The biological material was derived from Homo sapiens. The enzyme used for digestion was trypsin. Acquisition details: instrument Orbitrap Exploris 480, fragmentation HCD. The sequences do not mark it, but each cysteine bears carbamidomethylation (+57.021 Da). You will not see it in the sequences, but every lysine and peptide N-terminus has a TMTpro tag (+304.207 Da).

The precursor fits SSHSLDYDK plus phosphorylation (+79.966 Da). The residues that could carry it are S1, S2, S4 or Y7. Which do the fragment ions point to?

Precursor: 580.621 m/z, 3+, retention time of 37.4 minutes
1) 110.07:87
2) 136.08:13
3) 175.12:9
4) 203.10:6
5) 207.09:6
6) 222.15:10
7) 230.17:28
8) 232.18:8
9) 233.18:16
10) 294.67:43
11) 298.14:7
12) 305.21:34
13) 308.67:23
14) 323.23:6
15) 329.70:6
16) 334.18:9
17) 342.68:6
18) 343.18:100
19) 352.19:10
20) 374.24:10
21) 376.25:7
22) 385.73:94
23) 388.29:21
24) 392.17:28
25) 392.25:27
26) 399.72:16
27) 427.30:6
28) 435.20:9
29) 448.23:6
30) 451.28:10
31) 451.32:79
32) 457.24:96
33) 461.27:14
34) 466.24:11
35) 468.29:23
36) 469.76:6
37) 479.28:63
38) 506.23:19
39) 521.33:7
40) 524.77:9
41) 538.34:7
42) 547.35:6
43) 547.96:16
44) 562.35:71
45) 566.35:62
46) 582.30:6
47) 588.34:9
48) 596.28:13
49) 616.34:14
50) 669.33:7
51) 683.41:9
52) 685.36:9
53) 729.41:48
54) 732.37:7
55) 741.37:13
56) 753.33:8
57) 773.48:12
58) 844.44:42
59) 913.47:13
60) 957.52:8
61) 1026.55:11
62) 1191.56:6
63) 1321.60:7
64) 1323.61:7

The fragment evidence, b3^2+ at 308.67, b2 at 479.28 and b3 at 616.34, agrees with S4 but not with S2. Agreement with b3^2+ at 308.67, b1 at 392.25 and b2 at 479.28 is found for S4 but not for S1. Agreement with b4^2+ at 392.17, y3 at 729.41 and y4 at 844.44 is found for S4 but not for Y7. The answer is S4, corresponding to SSHS(ph)LDYDK.

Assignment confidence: confident, 99%
Annotation:
451.32 y1
566.35 y2
729.41 y3
844.44 y4
957.52 y5
392.25 b1
479.28 b2
616.34 b3
308.67 b3^2+
392.17 b4^2+
506.23 b6^2+
1026.55 y6-H3PO4
582.30 y7-H3PO4^2+
461.27 b2-H2O
685.36 b4-H3PO4
343.18 b4-H3PO4^2+
399.72 b5-H3PO4^2+
913.47 b6-H3PO4
457.24 b6-H3PO4^2+
1191.56 b8-H3PO4
596.28 b8-H3PO4^2+
451.28 a2
588.34 a3
547.96 prec-H3PO4^3+
110.07 immonium H
136.08 immonium Y
305.21 tag ion